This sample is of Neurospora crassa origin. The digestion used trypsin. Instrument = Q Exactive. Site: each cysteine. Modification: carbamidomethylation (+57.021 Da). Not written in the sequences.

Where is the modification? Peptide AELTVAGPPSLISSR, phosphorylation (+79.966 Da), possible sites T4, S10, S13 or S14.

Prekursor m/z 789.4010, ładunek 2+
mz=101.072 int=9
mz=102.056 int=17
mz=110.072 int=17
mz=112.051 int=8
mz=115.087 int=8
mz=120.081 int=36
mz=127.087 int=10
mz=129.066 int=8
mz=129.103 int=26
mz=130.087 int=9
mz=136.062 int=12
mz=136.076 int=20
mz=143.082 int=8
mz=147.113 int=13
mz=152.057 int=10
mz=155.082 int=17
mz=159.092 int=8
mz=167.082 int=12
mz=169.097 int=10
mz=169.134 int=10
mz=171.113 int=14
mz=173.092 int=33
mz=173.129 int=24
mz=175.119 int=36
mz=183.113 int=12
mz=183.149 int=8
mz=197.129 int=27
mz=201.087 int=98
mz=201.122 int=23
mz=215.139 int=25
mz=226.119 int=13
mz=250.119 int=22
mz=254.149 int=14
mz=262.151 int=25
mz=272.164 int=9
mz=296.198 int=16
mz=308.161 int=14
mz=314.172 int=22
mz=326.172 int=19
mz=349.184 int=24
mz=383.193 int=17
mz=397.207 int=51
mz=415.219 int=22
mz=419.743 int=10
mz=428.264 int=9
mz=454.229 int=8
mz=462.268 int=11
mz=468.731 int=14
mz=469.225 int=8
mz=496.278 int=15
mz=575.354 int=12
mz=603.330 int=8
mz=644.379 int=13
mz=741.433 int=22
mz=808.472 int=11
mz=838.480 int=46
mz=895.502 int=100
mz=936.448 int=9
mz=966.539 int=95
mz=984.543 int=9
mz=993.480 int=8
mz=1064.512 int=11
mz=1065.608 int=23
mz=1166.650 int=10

The modification is assigned to S10: AELTVAGPPS[Phospho]LISSR. When tested against y3 at 349.184, y4 at 462.268 and y5 at 575.354, the placement at S10 holds and the placement at S13 does not. Localization to S10 is in line with y2 at 262.151, y3 at 349.184 and y5 at 575.354; localization to S14 is not. S10 accounts for b4 at 415.219, y8²⁺ at 468.731 and y10 at 1064.512, which T4 cannot do.

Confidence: 0.99
Fragment annotation:
mz,ion
895.50,y9-H3PO4
201.09,b2
966.54,y10-H3PO4
397.21,b4-H2O
838.48,y8-H3PO4
175.12,y1
173.09,a2
197.13,internal LT-H2O
262.15,y2
215.14,internal LT
349.18,y3
173.13,internal TV-CO
1065.61,y11-H3PO4
201.12,internal TV
415.22,b4
314.17,b3
741.43,y7-H3PO4
155.08,internal GP
102.06,Imm-E
496.28,b5-H2O
468.73,y8²⁺
171.11,internal VA
644.38,y6-H3PO4
226.12,internal AGP
575.35,y5
183.11,internal TV-H2O
1064.51,y10
462.27,y4
127.09,internal GP-CO
419.74,y8-H3PO4²⁺
1166.65,y12-H3PO4
936.45,y8
101.07,internal AG-CO
129.07,internal AG
993.48,y9